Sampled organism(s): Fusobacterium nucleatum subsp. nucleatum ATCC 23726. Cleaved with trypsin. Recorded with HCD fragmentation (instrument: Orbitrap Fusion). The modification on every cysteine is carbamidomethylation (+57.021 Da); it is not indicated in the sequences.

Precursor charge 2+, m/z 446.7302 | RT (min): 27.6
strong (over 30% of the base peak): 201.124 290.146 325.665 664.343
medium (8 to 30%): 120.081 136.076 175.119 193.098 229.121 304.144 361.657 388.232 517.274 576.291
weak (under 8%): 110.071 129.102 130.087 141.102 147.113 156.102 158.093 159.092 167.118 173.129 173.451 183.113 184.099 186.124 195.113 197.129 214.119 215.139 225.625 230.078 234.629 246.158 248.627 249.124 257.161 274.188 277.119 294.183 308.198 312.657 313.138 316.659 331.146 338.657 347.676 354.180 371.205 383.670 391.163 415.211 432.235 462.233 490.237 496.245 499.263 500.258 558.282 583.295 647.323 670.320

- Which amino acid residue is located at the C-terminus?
  The residue is arginine (R).

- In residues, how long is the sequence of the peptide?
  It contains 7 residues.

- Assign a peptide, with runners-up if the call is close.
  1. DIFENVR - 95%

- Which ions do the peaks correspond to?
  {"120.08": "immonium F", "158.09": "y1-NH3", "175.12": "y1", "186.12": "NV-CO internal", "201.12": "a2", "214.12": "NV internal", "229.12": "b2", "249.12": "FE-CO internal", "257.16": "y2-NH3", "274.19": "y2", "277.12": "FE internal", "371.21": "y3-NH3", "388.23": "y3", "391.16": "FEN internal", "499.26": "y4-H2O", "517.27": "y4", "647.32": "y5-NH3", "664.34": "y5"}

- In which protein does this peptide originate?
  Histidine ammonia-lyase 1 (hutH1, Q8RFC2), residues 434 to 440.